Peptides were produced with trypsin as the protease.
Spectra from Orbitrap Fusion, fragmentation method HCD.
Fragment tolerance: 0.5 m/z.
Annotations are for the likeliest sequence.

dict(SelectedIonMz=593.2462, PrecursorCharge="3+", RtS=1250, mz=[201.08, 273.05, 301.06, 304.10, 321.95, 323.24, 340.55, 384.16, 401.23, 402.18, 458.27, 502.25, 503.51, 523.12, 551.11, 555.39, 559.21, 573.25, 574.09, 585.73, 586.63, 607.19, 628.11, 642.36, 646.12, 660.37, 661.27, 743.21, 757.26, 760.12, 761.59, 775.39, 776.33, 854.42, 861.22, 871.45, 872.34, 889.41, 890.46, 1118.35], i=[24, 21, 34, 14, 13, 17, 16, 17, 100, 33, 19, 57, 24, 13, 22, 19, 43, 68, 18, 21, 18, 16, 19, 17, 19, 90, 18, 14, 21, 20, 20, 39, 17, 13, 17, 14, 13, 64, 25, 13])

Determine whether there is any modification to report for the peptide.
No, nothing to report.

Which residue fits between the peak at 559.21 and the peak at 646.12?
Gap of 86.91 observed, consistent with residue mass 87.03 for serine (S).

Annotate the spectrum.
* 401.23 = y3
* 660.37 = y6
* 573.25 = y5
* 889.41 = y8
* 502.25 = y4
* 559.21 = b4
* 775.39 = y7
* 301.06 = b2
* 890.46 = y8 13C
* 201.08 = y3++
* 273.05 = a2
* 646.12 = b5
* 661.27 = y6 13C
* 574.09 = y5 13C
* 642.36 = y6-H2O
* 776.33 = y7 13C
* 384.16 = y3-NH3
* 304.10 = y2
* 743.21 = b6-NH3
* 1118.35 = b9

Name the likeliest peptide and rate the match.
HYEESNENDSATPER (very strong, 99%)